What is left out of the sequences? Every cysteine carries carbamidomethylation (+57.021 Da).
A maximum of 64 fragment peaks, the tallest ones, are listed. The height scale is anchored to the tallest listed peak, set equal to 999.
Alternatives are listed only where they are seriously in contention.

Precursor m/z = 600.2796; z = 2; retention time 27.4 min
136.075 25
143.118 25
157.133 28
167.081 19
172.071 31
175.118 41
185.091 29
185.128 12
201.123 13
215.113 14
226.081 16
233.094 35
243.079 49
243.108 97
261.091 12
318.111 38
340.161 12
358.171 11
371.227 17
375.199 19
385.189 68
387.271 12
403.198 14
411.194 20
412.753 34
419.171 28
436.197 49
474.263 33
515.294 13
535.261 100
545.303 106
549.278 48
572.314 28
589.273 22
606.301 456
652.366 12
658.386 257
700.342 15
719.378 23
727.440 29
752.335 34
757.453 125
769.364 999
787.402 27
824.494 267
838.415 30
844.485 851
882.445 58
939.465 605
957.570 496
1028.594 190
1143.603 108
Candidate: EMGIYGLCTR
ID confidence: 99%
Mods: only the fixed ones
Monoisotopic mass: 1198.5475 Da
Precursor error: -2.3 ppm
Explained intensity: 45%
Bonds covered: 7 of 9
Precursor neutral mass: 1198.545 Da
Annotation:
m/z 136.08: immonium Y
m/z 175.12: y(1)
m/z 233.09: a(2)
m/z 243.08: b(2)-H2O
m/z 261.09: b(2)
m/z 318.11: b(3)
m/z 385.19: y(6)^2
m/z 419.17: y(3)-NH3
m/z 436.20: y(3)
m/z 549.28: y(4)
m/z 589.27: y(5)-NH3
m/z 606.30: y(5)
m/z 752.34: y(6)-NH3
m/z 769.36: y(6)
m/z 882.45: y(7)
m/z 939.47: y(8)
Likely interfering peptide: NGAISVIAVAER (2+), giving b(2) 172.07, b(3) 243.11, y(3) 375.20, y(4) 474.26, y(5) 545.30, y(6) 658.39, y(7) 757.45, y(8) 844.49, y(9) 957.57

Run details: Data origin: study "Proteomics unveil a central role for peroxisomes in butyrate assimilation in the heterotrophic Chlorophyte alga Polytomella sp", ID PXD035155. The analysed material came from Polytomella sp. SAG 198.80. Recorded for this sample: strain: SAG 198.80; material: cells; medium: HBP medium with butyrate (1 gC/L); time: exponential growth phase. Enzyme used for proteolysis: trypsin. The experiment used Q Exactive HF as its mass spectrometer.